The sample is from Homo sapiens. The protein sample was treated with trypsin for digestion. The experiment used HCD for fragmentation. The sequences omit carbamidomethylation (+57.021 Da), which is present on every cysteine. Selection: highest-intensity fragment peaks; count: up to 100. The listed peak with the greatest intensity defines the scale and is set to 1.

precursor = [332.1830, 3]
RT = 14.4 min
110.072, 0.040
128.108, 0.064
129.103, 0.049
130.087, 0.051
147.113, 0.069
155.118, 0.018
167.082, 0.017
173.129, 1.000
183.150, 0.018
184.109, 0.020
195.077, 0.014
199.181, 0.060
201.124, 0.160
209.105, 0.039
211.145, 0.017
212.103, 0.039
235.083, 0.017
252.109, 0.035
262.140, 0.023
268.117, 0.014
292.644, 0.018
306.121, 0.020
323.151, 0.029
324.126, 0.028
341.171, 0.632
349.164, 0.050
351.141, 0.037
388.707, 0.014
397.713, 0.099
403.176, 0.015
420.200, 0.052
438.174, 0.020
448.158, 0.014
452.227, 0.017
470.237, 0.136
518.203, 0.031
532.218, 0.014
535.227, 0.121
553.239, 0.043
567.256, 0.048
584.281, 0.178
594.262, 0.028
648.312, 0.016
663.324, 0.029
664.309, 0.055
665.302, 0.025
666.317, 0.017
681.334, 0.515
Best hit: SIIPNHADK (99%)
Precursor error: +2.8 ppm
Explained intensity: 87%
Bonds covered: 6 of 8
Protein match: Dual specificity protein phosphatase 7 (DUSP7, Q16829)
Neutral mass: 993.527 Da
Order taken from the database: S1-I2, H6-A7
Peak identities:
- y1, 147.113
- y2, 262.140
- y4, 470.237
- y5, 584.281
- y5²⁺, 292.644
- y6, 681.334
- y6²⁺, 341.171
- y7²⁺, 397.713
- b2, 201.124
- y1-H2O, 129.103
- y1-NH3, 130.087
- y4-H2O, 452.227
- y5-NH3, 567.256
- y6-H2O, 663.324
- y6-NH3, 664.309
- y7-H2O²⁺, 388.707
- a2, 173.129
- int. IP-CO, 183.150
- int. PN-CO, 184.109
- int. HA, 209.105
- int. IP, 211.145
- int. PN, 212.103
- int. NH, 252.109
- int. PNH, 349.164
- int. PNHA, 420.200
- int. NHAD, 438.174
- int. PNHAD, 535.227
- Imm-H, 110.072